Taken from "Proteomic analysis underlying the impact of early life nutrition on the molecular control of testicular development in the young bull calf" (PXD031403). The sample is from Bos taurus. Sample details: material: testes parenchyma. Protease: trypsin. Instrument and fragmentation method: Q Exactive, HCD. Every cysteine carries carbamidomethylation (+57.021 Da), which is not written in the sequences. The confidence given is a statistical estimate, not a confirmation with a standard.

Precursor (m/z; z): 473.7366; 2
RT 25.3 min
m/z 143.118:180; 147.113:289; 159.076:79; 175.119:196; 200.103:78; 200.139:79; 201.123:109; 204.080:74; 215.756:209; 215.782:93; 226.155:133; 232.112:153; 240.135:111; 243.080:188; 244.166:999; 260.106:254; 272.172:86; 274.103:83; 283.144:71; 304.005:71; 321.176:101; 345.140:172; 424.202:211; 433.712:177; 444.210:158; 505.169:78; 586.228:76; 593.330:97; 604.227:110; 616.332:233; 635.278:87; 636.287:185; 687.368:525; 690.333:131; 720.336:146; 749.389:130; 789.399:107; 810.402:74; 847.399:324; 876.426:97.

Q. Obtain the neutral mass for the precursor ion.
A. The value is 945.459 Da, the product of (m/z − 1.00728) and 2.

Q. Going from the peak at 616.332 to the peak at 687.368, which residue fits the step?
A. Observed 71.036, residue mass 71.037, matched to alanine (A).

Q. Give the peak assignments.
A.
147.113 y1
244.166 y2
616.332 y6
687.368 y7
847.399 y8
424.202 y8++
260.106 b2
226.155 y2-H2O
586.228 b6-H2O
232.112 a2
159.076 int AS
274.103 int ASD
345.140 int ASDA

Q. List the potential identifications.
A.
  VCASDAVPK	0.99

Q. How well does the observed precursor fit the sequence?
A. Using the theoretical m/z of 473.7368, one obtains an error of -0.3 ppm.

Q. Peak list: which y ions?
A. y1, y2, y6, y7 and y8.